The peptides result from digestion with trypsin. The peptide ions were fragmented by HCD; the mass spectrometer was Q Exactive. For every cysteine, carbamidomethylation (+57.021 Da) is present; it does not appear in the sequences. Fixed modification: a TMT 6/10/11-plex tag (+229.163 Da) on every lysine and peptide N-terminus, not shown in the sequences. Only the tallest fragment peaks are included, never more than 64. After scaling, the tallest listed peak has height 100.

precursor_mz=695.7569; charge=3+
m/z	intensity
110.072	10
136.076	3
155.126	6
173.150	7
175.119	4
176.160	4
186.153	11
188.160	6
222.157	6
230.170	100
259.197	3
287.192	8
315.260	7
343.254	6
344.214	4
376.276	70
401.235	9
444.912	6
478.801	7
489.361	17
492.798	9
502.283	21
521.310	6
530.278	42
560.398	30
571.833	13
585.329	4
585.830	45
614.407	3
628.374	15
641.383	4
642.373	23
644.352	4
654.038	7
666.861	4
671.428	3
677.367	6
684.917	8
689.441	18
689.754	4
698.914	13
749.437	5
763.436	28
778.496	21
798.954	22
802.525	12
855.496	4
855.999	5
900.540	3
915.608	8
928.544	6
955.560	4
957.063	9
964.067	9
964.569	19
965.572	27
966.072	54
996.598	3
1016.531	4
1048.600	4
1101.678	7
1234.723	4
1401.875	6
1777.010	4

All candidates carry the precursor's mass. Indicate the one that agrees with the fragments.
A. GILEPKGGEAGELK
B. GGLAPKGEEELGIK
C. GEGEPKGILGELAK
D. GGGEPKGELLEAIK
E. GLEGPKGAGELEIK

Choose D, GGGEPKGELLEAIK. Per candidate, the matched b and y ions number 5 for A, 6 for B, 7 for C, 20 for D and 5 for E.

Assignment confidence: firm
Assignments: 230.17 is whole tag; 259.20 is a1; 287.19 is b1; 344.21 is b2; 376.28 is y1; 401.24 is b3; 489.36 is y2; 492.80 is b6++; 502.28 is a4; 521.31 is b7++; 530.28 is b4; 560.40 is y3; 585.83 is b8++; 641.38 is int GEPK; 642.37 is b9++; 671.43 is y4-H2O; 689.44 is y4; 689.75 is precursor-H2O+++; 698.91 is b10++; 763.44 is b11++; 778.50 is y10++; 798.95 is b12++; 802.53 is y5; 855.50 is b13++; 856.00 is b13++ isotope; 915.61 is y6; 1101.68 is y8